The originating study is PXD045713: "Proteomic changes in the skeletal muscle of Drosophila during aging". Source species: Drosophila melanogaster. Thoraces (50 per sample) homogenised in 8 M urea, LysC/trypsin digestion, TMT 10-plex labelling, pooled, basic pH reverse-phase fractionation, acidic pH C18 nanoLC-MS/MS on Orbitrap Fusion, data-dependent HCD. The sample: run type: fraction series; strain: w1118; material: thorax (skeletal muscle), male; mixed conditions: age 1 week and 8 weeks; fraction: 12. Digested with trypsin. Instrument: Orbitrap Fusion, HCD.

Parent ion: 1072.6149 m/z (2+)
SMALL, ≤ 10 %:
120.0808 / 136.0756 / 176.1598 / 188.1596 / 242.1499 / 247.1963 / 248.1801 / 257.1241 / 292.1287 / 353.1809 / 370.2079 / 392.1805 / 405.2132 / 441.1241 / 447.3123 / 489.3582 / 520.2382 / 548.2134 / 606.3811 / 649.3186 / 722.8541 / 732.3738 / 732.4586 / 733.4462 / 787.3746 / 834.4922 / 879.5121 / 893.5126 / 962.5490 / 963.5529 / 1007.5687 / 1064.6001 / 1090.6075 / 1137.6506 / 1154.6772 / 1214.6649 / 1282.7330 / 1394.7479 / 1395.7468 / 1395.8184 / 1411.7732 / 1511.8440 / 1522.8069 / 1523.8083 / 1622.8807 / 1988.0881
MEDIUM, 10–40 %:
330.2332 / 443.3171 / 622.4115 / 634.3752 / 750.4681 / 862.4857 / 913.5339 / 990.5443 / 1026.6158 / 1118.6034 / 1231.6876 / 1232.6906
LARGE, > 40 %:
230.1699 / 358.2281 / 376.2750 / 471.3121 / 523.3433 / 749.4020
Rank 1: [+229.1629]-QLYDLQQLYQVFK[+229.1629], confident
Bonds covered: 12 of 12; Precursor neutral mass: 2143.215 Da
Matched peaks: 120.0808: imm(F) | 136.0756: imm(Y) | 230.1699: tag ion | 242.1499: int(LQ) | 257.1241: int(QQ) | 292.1287: int(YQ) | 330.2332: a1 | 358.2281: b1 | 370.2079: int(LQQ) | 376.2750: y1 | 392.1805: int(LYD) | 405.2132: int(QLY) | 443.3171: a2 | 471.3121: b2 | 520.2382: int(YDLQ) | 523.3433: y2 | 606.3811: a3 | 622.4115: y3 | 634.3752: b3 | 732.3738: b4-NH3 | 732.4586: y4-H2O | 733.4462: y4-NH3 | 749.4020: b4 | 750.4681: y4 | 834.4922: a5 | 862.4857: b5 | 913.5339: y5 | 962.5490: a6 | 990.5443: b6 | 1026.6158: y6 | 1090.6075: a7 | 1118.6034: b7 | 1137.6506: y7-NH3 | 1154.6772: y7 | 1214.6649: b8-NH3 | 1231.6876: b8 | 1232.6906: b8 13C | 1282.7330: y8 | 1394.7479: b9 | 1395.7468: b9 13C | 1395.8184: y9 | 1522.8069: b10 | 1523.8083: b10 13C